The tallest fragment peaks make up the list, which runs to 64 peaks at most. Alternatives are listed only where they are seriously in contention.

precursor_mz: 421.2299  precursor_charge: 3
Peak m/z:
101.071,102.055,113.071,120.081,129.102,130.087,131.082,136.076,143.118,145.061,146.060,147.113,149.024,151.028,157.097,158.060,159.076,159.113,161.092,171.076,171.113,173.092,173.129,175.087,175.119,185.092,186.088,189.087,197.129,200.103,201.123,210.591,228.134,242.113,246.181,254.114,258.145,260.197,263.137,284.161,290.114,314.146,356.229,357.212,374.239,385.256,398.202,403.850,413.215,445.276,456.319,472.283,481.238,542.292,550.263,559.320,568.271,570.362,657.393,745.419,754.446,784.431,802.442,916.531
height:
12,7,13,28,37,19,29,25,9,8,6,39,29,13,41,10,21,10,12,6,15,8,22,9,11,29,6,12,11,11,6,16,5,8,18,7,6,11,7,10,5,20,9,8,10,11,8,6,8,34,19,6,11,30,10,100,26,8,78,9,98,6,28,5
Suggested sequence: GTTSLGSVNAQVK (99%)
PTMs: none | Molecular formula: C52H92N16O20 | Calculated monoisotopic mass: 1260.6674 Da | Error: +0.4 ppm | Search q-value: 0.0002 | Taxon: Nitrososphaera viennensis | Neutral mass: 1260.668 Da | Order not fixed by the main ion series: G1-T2, T3-L5, S7-V8
Ion assignments:
m/z 101.07: Imm-Q
m/z 129.10: y1-H2O+
m/z 130.09: y1-NH3+
m/z 131.08: a2+
m/z 147.11: y1+
m/z 159.08: b2+
m/z 242.11: b3-H2O+
m/z 246.18: y2+
m/z 258.15: int(SLG)
m/z 314.15: int(NAQ)
m/z 356.23: y3-H2O+
m/z 357.21: y3-NH3+
m/z 374.24: y3+
m/z 413.22: int(VNAQ)
m/z 445.28: y4+
m/z 542.29: y5-NH3+
m/z 559.32: y5+
m/z 745.42: y7+
m/z 784.43: y8-H2O+
m/z 802.44: y8+

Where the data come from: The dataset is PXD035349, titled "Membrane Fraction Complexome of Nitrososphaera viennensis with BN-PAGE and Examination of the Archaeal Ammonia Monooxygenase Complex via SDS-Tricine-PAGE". Species sampled: Nitrososphaera viennensis EN76. The proteins underwent trypsin digestion. Which instrument? Q Exactive HF. Fragments with a clear isotope pattern were recalculated as singly charged ions.